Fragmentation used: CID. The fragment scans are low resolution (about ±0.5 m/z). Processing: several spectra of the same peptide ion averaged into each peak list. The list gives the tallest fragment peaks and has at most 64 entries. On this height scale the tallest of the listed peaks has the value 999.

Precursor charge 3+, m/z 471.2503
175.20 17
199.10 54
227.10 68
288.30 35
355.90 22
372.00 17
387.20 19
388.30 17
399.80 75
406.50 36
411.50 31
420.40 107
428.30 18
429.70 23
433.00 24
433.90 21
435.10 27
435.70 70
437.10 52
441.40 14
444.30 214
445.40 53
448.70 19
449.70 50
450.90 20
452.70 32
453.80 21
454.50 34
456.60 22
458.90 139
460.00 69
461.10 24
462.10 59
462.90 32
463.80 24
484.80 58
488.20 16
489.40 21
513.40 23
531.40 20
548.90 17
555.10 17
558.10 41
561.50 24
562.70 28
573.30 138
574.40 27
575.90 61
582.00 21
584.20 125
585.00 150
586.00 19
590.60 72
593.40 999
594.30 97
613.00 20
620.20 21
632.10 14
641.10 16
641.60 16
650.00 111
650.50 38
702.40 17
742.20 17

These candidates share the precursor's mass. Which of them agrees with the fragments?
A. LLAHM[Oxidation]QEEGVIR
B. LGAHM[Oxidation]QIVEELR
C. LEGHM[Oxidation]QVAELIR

LLAHM[Oxidation]QEEGVIR, option A. Compare the matched b and y ions: 18 for A, 6 for B and 10 for C.

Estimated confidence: confident, 99%
Ion assignments:
  227.10 b2
  288.30 y2
  420.40 b7 2+
  444.30 y4
  445.40 y4 iso1
  484.80 b8 2+
  489.40 y8 2+
  513.40 b9 2+
  573.30 y5
  574.40 y5 iso1
  584.20 y10-H2O 2+
  593.40 y10 2+
  650.00 y11 2+